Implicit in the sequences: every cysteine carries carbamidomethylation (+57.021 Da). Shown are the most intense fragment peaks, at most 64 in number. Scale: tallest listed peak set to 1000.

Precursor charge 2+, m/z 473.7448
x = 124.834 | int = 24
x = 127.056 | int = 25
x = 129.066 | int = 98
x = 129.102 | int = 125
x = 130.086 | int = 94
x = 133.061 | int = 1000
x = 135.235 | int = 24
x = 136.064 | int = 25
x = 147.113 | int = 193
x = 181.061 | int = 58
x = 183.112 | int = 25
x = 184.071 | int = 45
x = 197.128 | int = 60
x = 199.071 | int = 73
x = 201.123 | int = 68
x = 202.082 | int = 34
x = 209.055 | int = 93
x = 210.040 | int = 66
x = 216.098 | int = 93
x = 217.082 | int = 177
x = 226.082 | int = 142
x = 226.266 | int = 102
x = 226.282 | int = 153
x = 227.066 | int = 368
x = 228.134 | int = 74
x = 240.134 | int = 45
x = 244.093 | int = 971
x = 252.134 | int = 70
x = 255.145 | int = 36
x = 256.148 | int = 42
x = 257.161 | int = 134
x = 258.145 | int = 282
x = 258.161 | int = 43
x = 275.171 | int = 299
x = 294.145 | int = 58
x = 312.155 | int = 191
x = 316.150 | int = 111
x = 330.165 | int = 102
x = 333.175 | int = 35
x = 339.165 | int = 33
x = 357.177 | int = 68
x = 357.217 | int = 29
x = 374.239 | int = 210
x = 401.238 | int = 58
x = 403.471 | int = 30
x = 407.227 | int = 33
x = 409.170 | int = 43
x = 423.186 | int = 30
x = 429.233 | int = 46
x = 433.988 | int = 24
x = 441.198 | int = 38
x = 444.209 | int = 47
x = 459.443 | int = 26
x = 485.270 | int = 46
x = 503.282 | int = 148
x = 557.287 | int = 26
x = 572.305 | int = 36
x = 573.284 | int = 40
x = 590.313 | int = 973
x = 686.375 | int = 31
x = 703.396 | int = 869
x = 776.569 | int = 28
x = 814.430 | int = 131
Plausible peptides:
* DQISEVQK	high
Chemical formula: C39H67N11O16
Monoisotopic mass: 945.4767 Da
Matched intensity: 72%
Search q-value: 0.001
Protein: Large ribosomal subunit protein eL24-related N-terminal domain-containing protein (CHLRE_09g391097v5, A0A2K3DE61)
Residues: 88-95
Precursor neutral mass: 945.475 Da
Order not shown by the fragments: D1-Q2
Identified fragments: y1 = 147.113, y2 = 275.171, y3 = 374.239, y4 = 503.282, y5 = 590.313, y6 = 703.396, b2 = 244.093, b3 = 357.177, b4 = 444.209, y1-H2O = 129.102, y1-NH3 = 130.086, y2-H2O = 257.161, y2-NH3 = 258.145, y3-NH3 = 357.217, y4-H2O = 485.270, y5-H2O = 572.305, y5-NH3 = 573.284, y6-NH3 = 686.375, y7-NH3 = 814.430, y7-H2O(2+) = 407.227, b2-H2O = 226.082, b2-NH3 = 227.066, b3-H2O = 339.165, a2 = 216.098, internal IS-H2O = 183.112, internal SE-H2O = 199.071, internal IS = 201.123, internal SE = 217.082, internal VQ = 228.134, internal ISE-H2O = 312.155, internal SEV = 316.150, internal ISE = 330.165, internal ISEV = 429.233

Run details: Species in the dataset: Synechocystis sp. PCC 6803 and Chlamydomonas reinhardtii. Conditions of this sample: extract: co-immunoprecipitation eluate, in-gel trypsin digest. Proteins were proteolysed with trypsin. Precursor fragmentation: HCD.